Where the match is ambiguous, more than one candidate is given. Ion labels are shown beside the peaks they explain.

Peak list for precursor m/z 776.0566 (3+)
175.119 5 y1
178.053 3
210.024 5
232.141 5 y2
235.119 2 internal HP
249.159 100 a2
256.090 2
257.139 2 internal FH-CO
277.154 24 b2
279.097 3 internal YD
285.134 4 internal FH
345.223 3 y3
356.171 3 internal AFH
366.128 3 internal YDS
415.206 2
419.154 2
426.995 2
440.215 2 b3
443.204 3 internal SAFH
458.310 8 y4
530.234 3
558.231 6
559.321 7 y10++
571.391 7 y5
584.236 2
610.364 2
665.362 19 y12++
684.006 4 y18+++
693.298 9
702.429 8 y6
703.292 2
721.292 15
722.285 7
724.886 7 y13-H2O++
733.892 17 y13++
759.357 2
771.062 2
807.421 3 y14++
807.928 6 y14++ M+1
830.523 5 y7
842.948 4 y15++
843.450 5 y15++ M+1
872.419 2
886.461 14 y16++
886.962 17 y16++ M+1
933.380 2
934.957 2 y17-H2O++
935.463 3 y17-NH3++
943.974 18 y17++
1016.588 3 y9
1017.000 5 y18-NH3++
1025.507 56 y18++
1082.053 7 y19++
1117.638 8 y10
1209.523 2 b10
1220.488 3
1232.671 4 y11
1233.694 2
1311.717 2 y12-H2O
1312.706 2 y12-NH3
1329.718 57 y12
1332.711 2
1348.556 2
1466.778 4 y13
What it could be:
1. YIYDSAFHPDTGEKMILIGR - 0.99
PTMs: none
Chemical formula: C106H160N26O31S
Calculated mass: 2325.1464 Da
Precursor error: +0.7 ppm
Explained intensity: 86%
Backbone bonds with an ion: 18 of 19

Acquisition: The study's record names Homo sapiens and Mus musculus. Protease: trypsin. The mass spectrometer used for acquisition was Q Exactive.